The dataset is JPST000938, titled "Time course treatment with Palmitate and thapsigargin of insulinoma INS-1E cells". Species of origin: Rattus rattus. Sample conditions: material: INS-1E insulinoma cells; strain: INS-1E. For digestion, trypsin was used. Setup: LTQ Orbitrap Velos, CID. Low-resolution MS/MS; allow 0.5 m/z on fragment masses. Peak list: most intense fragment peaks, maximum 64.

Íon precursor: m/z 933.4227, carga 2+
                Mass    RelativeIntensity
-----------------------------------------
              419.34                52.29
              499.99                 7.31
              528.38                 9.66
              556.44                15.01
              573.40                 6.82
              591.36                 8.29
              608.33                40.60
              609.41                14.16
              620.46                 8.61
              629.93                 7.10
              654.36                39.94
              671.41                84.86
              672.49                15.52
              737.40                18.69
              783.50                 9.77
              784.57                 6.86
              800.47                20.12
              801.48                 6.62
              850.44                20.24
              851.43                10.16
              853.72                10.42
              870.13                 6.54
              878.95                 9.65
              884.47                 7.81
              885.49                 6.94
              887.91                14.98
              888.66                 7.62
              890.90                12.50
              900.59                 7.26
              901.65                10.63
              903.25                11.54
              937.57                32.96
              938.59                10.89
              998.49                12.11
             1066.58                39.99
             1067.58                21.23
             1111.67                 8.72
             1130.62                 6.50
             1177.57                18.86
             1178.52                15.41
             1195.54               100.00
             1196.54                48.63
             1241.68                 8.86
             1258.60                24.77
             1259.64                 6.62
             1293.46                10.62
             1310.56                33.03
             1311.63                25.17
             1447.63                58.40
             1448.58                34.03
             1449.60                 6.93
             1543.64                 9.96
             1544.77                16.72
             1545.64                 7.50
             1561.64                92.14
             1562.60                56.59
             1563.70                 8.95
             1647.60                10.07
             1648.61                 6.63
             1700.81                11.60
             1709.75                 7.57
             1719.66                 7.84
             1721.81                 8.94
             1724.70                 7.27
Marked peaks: y4 608.33; y5 +E 737.40; y6 +L 850.44; y7 +S 937.57; y8 +E 1066.58; y9 +E 1195.54; y10 +D 1310.56; y11 +H 1447.63; b1 +[iTRAQ8plex]-N 419.34; b2 +H 556.44; b3 +D 671.41; b4 +E 800.47; b8 1258.60; b8²⁺ 629.93; y4-NH3 591.36; y9-H2O 1177.57; b3-NH3 654.36; b4-NH3 783.50; b6-H2O 998.49; b7-H2O 1111.67; b8-NH3 1241.68; a2 528.38; y4 13C 609.41; b3 13C 672.49; b4 13C 801.48; y6 13C 851.43; y7 13C 938.59; y8 13C 1067.58; y9 13C 1196.54; b8 13C 1259.64; y10 13C 1311.63; y11 13C 1448.58
Peptide call: [iTRAQ8plex]-NHDEESLEC[Carbamidomethyl]LC[Carbamidomethyl]R
Confidence: very strong
Modifications: an iTRAQ 8-plex tag on the N-terminus, carbamidomethylation on C9 and carbamidomethylation on C11
Chemical formula: C67[13C]7H120N23[15N]O28S2
Precursor error: -2.3 ppm
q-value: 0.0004
Order not shown by the fragments: C9-R12